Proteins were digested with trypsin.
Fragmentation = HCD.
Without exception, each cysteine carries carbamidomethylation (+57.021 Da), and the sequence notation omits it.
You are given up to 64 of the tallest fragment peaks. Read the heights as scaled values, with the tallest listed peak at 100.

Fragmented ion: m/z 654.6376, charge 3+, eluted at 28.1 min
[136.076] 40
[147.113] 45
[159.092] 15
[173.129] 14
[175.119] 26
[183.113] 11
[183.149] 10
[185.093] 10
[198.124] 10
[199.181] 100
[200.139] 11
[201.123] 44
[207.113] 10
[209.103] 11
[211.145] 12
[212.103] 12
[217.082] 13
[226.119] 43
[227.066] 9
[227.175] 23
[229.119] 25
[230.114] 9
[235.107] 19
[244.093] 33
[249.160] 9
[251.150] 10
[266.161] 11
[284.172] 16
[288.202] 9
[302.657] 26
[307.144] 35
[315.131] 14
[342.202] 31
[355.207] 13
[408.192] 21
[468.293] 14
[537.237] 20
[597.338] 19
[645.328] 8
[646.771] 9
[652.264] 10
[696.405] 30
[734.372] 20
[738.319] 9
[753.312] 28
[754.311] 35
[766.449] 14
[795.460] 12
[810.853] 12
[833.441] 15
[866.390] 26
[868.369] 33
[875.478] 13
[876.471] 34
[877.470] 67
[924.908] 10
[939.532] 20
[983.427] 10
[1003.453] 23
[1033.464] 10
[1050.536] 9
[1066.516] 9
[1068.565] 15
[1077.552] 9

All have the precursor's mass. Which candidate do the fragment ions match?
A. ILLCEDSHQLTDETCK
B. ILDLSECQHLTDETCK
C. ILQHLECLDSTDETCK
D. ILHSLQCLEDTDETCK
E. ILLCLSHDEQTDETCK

Chosen: B (ILDLSECQHLTDETCK).

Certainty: 0.99
Explained peaks:
a2 199.181
y1 147.113
y12^2+ 754.311
y2 307.144
y14^2+ 868.369
b3 342.202
y6 753.312
y7 866.390
y8 1003.453
b2 227.175
y3 408.192
y4 537.237
y13^2+ 810.853
y15^2+ 924.908
y5 652.264
Likely also present: DQAKPLLQEGSVVEIAHK (3+, m/z 654.69): b2 244.093, y2 284.172, b3 315.131, y3 355.207, y4 468.293, y5 597.338, y6 696.405, b7 766.449, y9 939.532, y10 1068.565